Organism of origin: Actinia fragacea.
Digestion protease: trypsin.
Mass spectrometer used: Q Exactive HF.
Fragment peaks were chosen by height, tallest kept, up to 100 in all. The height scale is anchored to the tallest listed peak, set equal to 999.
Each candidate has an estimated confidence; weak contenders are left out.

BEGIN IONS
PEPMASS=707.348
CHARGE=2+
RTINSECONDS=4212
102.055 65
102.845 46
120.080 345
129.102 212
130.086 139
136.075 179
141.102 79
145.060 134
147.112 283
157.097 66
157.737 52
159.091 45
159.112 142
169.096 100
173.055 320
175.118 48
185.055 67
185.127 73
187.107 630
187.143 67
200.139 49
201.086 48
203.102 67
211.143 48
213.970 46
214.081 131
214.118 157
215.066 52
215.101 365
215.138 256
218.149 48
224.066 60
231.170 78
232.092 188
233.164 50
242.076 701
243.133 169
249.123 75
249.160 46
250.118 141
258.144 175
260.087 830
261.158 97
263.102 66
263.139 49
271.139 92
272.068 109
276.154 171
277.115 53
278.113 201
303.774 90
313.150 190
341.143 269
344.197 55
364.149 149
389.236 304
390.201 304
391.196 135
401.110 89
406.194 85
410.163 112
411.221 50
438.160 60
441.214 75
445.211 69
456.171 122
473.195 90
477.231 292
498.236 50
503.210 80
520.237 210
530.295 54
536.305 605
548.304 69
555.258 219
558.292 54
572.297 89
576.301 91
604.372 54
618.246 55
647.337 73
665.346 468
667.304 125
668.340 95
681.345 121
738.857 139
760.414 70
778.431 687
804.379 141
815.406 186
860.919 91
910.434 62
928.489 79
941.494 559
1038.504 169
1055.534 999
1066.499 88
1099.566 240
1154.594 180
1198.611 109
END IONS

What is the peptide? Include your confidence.
DGSVNYLEFLEK
Certainty: confident, 99%
Other possibilities: none in contention

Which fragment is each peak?
147.112 y1, 276.154 y2, 389.236 y3, 536.305 y4, 665.346 y5, 778.431 y6, 941.494 y7, 1055.534 y8, 1154.594 y9, 173.055 b2, 260.087 b3, 473.195 b5, 129.102 y1-H2O, 130.086 y1-NH3, 258.144 y2-H2O, 647.337 y5-H2O, 760.414 y6-H2O, 1038.504 y8-NH3, 242.076 b3-H2O, 341.143 b4-H2O, 456.171 b5-NH3, 618.246 b6-H2O, 145.060 a2, 232.092 a3, 159.112 int. SV-CO, 169.096 int. SV-H2O, 187.107 int. SV, 214.118 int. VN, 215.138 int. LE-CO, 233.164 int. FL-CO, 243.133 int. LE, 249.123 int. EF-CO, 250.118 int. NY-CO, 261.158 int. FL, 277.115 int. EF, 278.113 int. NY, 390.201 int. LEF, 391.196 int. NYL, 406.194 int. YLE, 520.237 int. NYLE, 102.055 Imm-E, 120.080 Imm-F, 136.075 Imm-Y

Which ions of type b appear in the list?
b2, b3 and b5.